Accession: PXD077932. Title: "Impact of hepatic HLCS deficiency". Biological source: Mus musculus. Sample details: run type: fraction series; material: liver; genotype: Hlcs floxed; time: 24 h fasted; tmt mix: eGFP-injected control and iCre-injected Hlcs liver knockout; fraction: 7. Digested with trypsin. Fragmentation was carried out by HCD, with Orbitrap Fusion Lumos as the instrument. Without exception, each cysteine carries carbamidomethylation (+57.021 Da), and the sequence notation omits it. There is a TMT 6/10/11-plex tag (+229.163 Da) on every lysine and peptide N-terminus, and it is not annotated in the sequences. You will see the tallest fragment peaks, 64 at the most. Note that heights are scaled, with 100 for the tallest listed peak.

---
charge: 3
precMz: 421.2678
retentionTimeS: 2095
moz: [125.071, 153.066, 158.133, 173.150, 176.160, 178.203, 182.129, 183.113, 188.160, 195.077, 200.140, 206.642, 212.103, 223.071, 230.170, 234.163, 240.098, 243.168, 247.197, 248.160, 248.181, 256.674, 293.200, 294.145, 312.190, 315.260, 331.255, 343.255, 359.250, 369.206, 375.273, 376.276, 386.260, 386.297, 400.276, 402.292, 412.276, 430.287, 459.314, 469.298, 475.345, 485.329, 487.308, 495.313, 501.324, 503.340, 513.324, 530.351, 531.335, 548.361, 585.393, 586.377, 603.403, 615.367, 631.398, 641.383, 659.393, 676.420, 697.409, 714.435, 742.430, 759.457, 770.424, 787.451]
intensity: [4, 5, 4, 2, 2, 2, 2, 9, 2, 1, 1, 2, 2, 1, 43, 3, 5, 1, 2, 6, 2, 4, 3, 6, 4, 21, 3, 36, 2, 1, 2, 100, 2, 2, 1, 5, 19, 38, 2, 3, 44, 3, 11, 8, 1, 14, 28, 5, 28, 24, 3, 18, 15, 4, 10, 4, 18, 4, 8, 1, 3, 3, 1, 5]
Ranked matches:
#1 ISTQQVK, probability 0.99
Formula: C50[13C]8H102N12[15N]2O16
Intensity explained: 73%
Backbone bonds with an ion: 6 of 6
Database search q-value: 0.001
Protein match: Glutathione S-transferase kappa 1 (Gstk1, Q9DCM2)
Location: 159-165
Order not fixed by the main ion series: none
Explained peaks:
ion	m/z
y1	376.276
y2	475.345
y3	603.403
b1	343.255
b2	430.287
b3	531.335
b4	659.393
b5	787.451
y1-NH3	359.250
y3-H2O	585.393
y3-NH3	586.377
y4-NH3	714.435
b2-H2O	412.276
b3-H2O	513.324
b4-H2O	641.383
b5-NH3	770.424
a1	315.260
a2	402.292
a3	503.340
a5	759.457
parent++	631.398
intact tag	230.170